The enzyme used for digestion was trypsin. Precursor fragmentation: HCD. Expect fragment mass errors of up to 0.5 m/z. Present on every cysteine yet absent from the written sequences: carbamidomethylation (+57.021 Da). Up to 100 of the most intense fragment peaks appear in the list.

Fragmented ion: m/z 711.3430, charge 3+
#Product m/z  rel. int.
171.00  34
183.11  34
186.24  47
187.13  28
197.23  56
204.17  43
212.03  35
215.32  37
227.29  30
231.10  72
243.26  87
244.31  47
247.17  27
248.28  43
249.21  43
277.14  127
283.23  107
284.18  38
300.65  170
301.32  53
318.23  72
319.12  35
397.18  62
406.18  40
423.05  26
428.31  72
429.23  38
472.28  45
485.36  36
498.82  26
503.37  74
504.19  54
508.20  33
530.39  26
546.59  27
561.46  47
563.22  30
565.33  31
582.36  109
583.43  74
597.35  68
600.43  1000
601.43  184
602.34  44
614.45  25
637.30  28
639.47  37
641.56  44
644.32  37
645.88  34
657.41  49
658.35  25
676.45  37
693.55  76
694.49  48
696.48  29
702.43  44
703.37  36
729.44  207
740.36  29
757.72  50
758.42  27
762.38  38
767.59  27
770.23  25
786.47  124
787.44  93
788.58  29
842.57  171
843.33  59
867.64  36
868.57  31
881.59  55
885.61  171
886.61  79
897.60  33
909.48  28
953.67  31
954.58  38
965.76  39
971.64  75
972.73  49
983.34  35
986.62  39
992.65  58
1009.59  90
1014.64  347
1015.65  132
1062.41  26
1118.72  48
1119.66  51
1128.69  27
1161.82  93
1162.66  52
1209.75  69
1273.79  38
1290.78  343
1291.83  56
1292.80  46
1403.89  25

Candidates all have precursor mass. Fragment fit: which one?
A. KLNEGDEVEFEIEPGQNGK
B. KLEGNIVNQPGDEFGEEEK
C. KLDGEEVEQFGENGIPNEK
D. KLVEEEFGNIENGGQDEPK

A, namely KLNEGDEVEFEIEPGQNGK.

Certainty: very high
Peak labels:
y2: 204.17
y3: 318.23
y5: 503.37
y6: 600.43
y6^2: 300.65
y7: 729.44
y8: 842.57
y9: 971.64
y10: 1118.72
b4^2: 243.26
b6: 657.41
b7: 786.47
b8: 885.61
b9: 1014.64
b10: 1161.82
b11: 1290.78
b11^2: 645.88
b12: 1403.89
b12^2: 702.43
y2-18: 186.24
y4-18: 428.31
y6-18: 582.36
b6-18: 639.47
y6 M+1: 601.43
b6 M+1: 658.35
b8 M+1: 886.61
y9 M+1: 972.73
b9 M+1: 1015.65
b10 M+1: 1162.66
b11 M+1: 1291.83